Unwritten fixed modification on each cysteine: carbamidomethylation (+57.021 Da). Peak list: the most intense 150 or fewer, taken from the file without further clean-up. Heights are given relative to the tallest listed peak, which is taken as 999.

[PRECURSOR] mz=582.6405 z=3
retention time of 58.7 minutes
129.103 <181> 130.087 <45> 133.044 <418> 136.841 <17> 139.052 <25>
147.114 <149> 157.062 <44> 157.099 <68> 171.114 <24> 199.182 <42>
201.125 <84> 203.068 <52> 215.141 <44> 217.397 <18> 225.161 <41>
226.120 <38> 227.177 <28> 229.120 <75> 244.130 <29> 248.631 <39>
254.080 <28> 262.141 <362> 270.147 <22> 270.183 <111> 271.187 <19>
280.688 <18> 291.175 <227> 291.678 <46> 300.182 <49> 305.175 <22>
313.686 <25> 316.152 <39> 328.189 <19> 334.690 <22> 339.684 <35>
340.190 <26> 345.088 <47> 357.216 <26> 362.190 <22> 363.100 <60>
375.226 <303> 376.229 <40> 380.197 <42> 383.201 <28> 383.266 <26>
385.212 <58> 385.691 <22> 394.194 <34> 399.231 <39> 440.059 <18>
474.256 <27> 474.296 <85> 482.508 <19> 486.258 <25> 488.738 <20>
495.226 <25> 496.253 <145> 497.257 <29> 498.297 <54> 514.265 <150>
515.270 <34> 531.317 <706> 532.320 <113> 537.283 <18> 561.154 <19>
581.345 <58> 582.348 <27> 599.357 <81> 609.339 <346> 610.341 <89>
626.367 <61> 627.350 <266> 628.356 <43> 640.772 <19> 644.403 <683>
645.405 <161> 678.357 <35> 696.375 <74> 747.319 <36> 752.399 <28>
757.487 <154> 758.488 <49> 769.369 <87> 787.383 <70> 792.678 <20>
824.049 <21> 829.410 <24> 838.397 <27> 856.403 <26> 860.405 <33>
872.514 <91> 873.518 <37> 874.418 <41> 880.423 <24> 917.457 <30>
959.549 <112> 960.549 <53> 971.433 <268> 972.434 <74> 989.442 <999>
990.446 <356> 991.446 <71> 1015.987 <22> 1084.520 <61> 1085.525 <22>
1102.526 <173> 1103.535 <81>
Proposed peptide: ELRDICSDILGVLDK
Certainty: 0.99
Mods: only the fixed ones | Chemical formula: C74H128N20O26S | Calculated monoisotopic mass: 1744.9029 Da | Precursor mass error: -1.9 ppm | Intensity explained: 84% | Cleavages seen: 12 of 14 | Measured neutral mass: 1744.900 Da
Labelled peaks: 989.44 b8, 531.32 y5, 644.40 y6, 133.04 immonium C(cam), 262.14 y2, 990.45 b8 iso1, 609.34 b5-18, 375.23 y3, 971.43 b8-18, 627.35 b5, 129.10 y1-18, 1102.53 b9, 645.41 y6 iso1, 757.49 y7, 514.27 b4, 147.11 y1, 496.25 b4-18, 532.32 y5 iso1, 959.55 y9, 270.18 internal LGV, 872.51 y8, 610.34 b5-18 iso1, 769.37 b6-18, 474.30 y4, 201.13 internal DI-28, 1103.54 b9 iso1, 599.36 a5, 229.12 internal DI, 972.43 b8-18 iso1, 991.45 b8 iso2, 787.38 b6, 157.10 internal GV, 1084.52 b9-18, 363.10 internal CSD, 385.21 internal GVLD, 960.55 y9 iso1, 203.07 internal SD, 758.49 y7 iso1, 345.09 internal CSD-18, 130.09 y1-17, 215.14 a2, 628.36 b5 iso1, 199.18 internal IL-28, 874.42 b7, 376.23 y3 iso1, 248.63 b4-18^2, 316.15 internal SDI, 873.52 y8 iso1, 515.27 b4 iso1, 394.19 b6^2, 497.26 b4-18 iso1, 244.13 y2-18, 227.18 internal IL, 752.40 y13^2, 856.40 b7-18, 383.27 internal ILGV, 357.22 y3-18, 495.23 b8^2, 171.11 internal LG, 305.18 b5-18^2, 1085.53 b9-18 iso1, 271.19 internal LGV iso1, 328.19 internal VLD

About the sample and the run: The biological material was derived from Trichoplusia ni. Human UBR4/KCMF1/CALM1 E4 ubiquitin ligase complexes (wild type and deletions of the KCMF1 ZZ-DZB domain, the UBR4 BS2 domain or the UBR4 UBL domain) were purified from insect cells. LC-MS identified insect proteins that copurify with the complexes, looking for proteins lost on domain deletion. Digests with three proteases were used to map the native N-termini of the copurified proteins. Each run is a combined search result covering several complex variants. Sample conditions: strain: High Five cells; material: purified recombinant human UBR4/KCMF1/CALM1 complex with copurified insect proteins; extract: HisTrap affinity and size-exclusion purification. Cleavage enzyme: trypsin. MS/MS on Orbitrap Exploris 480, fragmentation by HCD.